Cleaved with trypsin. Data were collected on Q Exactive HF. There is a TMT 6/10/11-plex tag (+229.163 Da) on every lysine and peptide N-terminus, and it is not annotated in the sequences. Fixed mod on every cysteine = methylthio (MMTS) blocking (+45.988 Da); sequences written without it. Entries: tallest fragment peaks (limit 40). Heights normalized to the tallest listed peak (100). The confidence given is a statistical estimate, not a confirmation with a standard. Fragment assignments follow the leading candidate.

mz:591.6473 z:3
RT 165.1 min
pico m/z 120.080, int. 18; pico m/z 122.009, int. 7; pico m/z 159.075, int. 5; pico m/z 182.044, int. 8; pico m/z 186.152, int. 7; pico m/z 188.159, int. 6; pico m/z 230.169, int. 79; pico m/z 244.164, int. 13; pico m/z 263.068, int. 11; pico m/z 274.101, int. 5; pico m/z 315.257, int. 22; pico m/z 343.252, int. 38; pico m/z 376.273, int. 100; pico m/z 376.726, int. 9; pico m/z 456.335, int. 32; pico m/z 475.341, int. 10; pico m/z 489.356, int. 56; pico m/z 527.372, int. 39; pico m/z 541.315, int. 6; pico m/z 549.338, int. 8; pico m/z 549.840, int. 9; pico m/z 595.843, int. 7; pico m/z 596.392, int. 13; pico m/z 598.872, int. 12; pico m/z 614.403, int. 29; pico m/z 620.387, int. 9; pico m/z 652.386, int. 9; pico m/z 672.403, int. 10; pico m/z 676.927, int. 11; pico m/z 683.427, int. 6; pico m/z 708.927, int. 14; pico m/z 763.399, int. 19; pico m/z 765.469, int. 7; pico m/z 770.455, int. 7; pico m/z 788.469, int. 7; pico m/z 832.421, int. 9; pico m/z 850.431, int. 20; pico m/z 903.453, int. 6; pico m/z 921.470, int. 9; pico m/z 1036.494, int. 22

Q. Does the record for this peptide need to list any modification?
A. Yes, as follows: oxidation on M9.

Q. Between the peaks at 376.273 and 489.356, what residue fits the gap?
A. Delta = 113.083; match: leucine or isoleucine (L/I) (residue mass 113.084).

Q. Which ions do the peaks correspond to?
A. 159.075 int(AS), 230.169 tag ion, 263.068 int(DM[Oxidation]), 274.101 int(SAD), 315.257 a1, 343.252 b1, 376.273 y1, 456.335 b2, 489.356 y2, 527.372 b3, 596.392 b4-H2O, 614.403 b4, 763.399 b5, 788.469 y5-CH4SO, 832.421 b6-H2O, 850.431 b6, 903.453 b7-H2O, 921.470 b7, 1036.494 b8

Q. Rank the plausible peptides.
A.
  LLASCSADM[Oxidation]TIK | almost certain

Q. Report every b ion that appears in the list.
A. b1, b2, b3, b4, b5, b6, b7 and b8.

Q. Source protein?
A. Platelet-activating factor acetylhydrolase IB subunit beta (Pafah1b1, P63005, Mus musculus), residues 164 to 175.

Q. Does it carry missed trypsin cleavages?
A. No.